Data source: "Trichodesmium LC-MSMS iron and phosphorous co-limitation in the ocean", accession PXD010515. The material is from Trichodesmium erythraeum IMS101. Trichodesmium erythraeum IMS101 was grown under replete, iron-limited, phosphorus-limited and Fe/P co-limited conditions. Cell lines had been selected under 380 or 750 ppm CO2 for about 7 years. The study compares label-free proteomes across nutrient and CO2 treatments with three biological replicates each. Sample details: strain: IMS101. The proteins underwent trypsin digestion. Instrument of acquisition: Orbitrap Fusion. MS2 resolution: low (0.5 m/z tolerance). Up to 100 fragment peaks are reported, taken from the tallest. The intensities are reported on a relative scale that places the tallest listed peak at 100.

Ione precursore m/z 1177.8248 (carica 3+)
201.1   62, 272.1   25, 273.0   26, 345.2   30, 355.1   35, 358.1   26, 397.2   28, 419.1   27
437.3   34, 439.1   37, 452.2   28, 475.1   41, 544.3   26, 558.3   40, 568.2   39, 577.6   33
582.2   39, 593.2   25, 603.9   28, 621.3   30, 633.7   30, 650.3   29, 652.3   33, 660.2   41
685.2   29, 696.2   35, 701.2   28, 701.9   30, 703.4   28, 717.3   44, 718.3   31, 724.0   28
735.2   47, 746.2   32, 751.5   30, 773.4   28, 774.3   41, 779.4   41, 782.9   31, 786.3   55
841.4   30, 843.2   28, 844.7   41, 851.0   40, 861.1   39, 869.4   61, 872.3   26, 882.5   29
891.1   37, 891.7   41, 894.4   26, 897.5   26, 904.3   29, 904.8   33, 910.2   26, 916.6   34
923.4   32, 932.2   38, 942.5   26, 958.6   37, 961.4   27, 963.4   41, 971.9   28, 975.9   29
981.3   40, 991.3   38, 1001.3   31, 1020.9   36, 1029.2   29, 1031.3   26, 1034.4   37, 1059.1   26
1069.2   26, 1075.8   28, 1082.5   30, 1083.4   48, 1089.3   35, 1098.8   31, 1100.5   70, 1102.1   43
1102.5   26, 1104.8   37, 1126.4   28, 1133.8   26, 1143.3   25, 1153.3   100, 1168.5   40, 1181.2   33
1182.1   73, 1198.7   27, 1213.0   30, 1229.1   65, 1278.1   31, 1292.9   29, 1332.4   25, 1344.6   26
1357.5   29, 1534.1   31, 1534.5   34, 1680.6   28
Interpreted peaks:
735.2  y6
963.4  y8 +LD
1100.5  y9 +H
724.0  y12 2+ +QAF
1680.6  y14 +FS
1229.1  y21 2+
1059.1  y27 3+
1102.1  y28 3+ +E
358.1  b3 +VEE
685.2  b6 +PDD
961.4  b8 +FE
891.1  b15 2+
1143.3  b20 2+
1082.5  y9-H2O
201.1  a2
1034.4  y18 2+ or b18-H2O 2+
Likeliest peptide: VEEPDDFENNEFDEAAFSQAFHLDEDENTK
ID confidence: 90%
Modified residues: none
Elemental formula: C152H211N37O61
Precursor error: -0.6 ppm
Matched intensity: 18%
Backbone bonds with an ion: 12 of 29
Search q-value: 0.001
From protein: Methyl-accepting chemotaxis sensory transducer (Tery_3246, Q10ZG4)
Neutral mass: 3530.453 Da
Residues the ladder does not order: V1-E2, P4-D6, F7-E8, N10-A15, F17-S18, Q19-A20, L23-D24, E25-K30